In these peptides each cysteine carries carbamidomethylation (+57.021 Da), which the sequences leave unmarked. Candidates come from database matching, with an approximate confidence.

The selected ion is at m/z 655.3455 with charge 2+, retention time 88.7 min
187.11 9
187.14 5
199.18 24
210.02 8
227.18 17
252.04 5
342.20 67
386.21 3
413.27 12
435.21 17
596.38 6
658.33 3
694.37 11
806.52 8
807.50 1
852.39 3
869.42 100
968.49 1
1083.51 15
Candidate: LLDVPNGTNPNR
Confidence: 90%
Chemical formula: C55H92N18O19; Calculated mass: 1308.6786 Da; Error: -1.7 ppm; Intensity explained: 79%; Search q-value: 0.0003; Protein: Endolytic murein transglycosylase (yceG, Q88LL2); Residues: 52-63; Taxon: Pseudomonas putida; Precursor neutral mass: 1308.676 Da; Residues whose order the peaks leave open: P5-N6, G7-N9, P10-R12
Assigned peaks: {"a2": 199.18, "b2": 227.18, "b3": 342.20, "y3": 386.21, "y8(2+)": 435.21, "y6": 658.33, "y8-NH3": 852.39, "y8": 869.42, "y9": 968.49, "y10": 1083.51}

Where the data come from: Biological source: Pseudomonas putida KT2440. The sample: strain: PaW85 (KT2440 isogenic); material: whole cells; genotype: truA deletion; medium: M9 glucose + casamino acids; time: mid-log phase. Digestion protease: trypsin. The experiment used LTQ Orbitrap XL as its mass spectrometer.